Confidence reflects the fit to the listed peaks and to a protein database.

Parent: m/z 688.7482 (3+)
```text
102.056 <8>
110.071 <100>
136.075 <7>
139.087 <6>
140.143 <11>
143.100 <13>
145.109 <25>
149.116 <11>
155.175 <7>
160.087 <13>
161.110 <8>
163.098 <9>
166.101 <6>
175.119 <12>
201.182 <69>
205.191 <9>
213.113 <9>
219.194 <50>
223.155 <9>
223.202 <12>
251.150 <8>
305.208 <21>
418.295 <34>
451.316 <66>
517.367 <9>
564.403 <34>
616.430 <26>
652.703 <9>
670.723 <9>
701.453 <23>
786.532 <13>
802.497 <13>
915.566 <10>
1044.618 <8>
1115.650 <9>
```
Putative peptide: [+304.2054]-LVVAVEEAFTHIK[+304.2054]
Conf.: almost certain, 99%
Lower-ranked matches: none
Modified residues: an iTRAQ 8-plex tag on the N-terminus and an iTRAQ 8-plex tag on K13; Formula: C82[13C]14H158N22[15N]2O25; Calculated mass: 2063.2240 Da; Precursor error: -0.6 ppm; Share of listed intensity explained: 57%; Cleavages seen: 11 of 12; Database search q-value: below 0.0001; Measured neutral mass: 2063.223 Da; Residues the ladder does not order: A4-V5
Fragment matches: 102.056 immonium E; 110.071 immonium H; 223.155 internal HI-CO; 251.150 internal HI; 305.208 cleaved tag; 418.295 b1; 451.316 y1; 517.367 b2; 564.403 y2; 616.430 b3; 701.453 y3; 786.532 b5; 802.497 y4; 915.566 b6; 1044.618 b7; 1115.650 b8

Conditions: The sample is from Acanthochromis polyacanthus. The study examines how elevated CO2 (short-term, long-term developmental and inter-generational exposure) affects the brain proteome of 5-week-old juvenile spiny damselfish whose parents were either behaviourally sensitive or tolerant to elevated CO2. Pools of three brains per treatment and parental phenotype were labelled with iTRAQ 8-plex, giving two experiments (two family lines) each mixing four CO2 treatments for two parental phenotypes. Proteolysis was carried out with trypsin. Acquired on Q Exactive HF.